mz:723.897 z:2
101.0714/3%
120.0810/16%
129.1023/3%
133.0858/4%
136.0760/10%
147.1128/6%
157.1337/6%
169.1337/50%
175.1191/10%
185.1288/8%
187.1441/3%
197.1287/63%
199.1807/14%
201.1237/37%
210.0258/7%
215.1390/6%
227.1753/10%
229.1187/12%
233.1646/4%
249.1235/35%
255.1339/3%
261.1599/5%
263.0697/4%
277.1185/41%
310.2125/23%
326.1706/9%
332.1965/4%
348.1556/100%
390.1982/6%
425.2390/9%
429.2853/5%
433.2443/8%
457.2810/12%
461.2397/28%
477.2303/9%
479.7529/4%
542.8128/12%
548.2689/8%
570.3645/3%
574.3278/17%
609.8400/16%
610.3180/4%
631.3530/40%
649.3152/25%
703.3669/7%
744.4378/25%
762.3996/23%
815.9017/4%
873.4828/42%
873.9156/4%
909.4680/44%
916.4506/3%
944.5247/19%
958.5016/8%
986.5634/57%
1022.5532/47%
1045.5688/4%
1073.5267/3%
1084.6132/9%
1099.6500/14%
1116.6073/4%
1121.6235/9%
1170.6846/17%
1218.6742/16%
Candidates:
1. DIPVIFLTASNEK [0.99]
Bond coverage: 10 of 12
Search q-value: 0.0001
Protein match: Circadian input-output histidine kinase CikA (sll1905, P73828)
Position in protein: 91-103
Species: Synechocystis sp.
Stretches of unproven order: D1-I2, N11-E12
Ion assignments: imm F = 120.0810 | y1-H2O = 129.1023 | y1 = 147.1128 | a2 = 201.1237 | b2 = 229.1187 | internal IPV = 310.2125 | b3 = 326.1706 | y3 = 390.1982 | b4 = 425.2390 | internal FLTA = 433.2443 | internal PVIF = 457.2810 | y4 = 477.2303 | y5 = 548.2689 | internal PVIFL = 570.3645 | y11^2 = 609.8400 | y6 = 649.3152 | y7 = 762.3996 | y8 = 909.4680 | y9 = 1022.5532 | y10 = 1121.6235 | y11 = 1218.6742

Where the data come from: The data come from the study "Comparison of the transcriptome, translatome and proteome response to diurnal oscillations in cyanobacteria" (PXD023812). organism=Synechocystis sp. PCC 6803 substr. GT-I. The sample: strain: PCC 6803 substrain GT-I; material: cells; medium: BG-11; setting: turbidostat photobioreactor, artificial day-night light regime, 7% CO2. Proteolysis was carried out with trypsin. The mass spectrometer used was Q Exactive HF, with HCD as the fragmentation method.